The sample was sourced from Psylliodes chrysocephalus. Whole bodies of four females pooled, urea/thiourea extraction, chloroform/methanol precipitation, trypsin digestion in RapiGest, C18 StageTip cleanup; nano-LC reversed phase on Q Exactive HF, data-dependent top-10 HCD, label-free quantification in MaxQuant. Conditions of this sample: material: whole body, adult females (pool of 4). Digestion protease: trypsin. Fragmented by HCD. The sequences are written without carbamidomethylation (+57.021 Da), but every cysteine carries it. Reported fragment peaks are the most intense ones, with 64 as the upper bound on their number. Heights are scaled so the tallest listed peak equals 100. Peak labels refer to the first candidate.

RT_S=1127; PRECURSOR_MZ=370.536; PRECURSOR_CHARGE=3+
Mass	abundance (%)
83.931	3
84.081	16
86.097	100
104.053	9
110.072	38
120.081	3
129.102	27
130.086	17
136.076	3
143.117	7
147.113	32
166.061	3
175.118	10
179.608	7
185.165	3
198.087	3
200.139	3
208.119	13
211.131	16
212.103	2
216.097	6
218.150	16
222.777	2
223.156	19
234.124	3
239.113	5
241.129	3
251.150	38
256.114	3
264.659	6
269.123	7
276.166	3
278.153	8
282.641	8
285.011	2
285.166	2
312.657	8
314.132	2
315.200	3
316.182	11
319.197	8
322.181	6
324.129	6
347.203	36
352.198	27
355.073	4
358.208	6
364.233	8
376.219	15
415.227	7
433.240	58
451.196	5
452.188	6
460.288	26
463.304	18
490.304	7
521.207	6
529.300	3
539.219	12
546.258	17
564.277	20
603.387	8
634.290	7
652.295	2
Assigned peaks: {"y1 +K": 147.113, "y2 +A": 218.150, "y3 +T": 319.197, "y4 +G": 376.219, "y5 +G": 433.240, "b2 +IH": 251.150, "b3 +T": 352.198, "b5 +PD": 564.277, "b5 2+": 282.641, "y1-H2O": 129.102, "y1-NH3": 130.086, "y2-H2O": 200.139, "y4-H2O": 358.208, "y4-H2O 2+": 179.608, "y5-H2O": 415.227, "y5-H2O 2+": 208.119, "y6-NH3": 529.300, "y6-H2O 2+": 264.659, "a2": 223.156, "int. GGT-H2O": 198.087, "int. GGT": 216.097, "int. HT": 239.113, "int. TPD": 314.132, "int. HTPD": 451.196, "immonium K-NH3": 84.081, "immonium L/I": 86.097, "immonium H": 110.072}
Putative peptide: IHTPDLGGTAK [99%]
PTMs: none
Elemental formula: C48H80N14O16
Calculated monoisotopic mass: 1108.5877 Da
Explained intensity: 64%
Backbone bonds with an ion: 8 of 10
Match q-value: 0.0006
Organism: Psylliodes chrysocephalus
Measured neutral mass: 1108.586 Da
Residues whose order the peaks leave open: I1-H2, P4-D5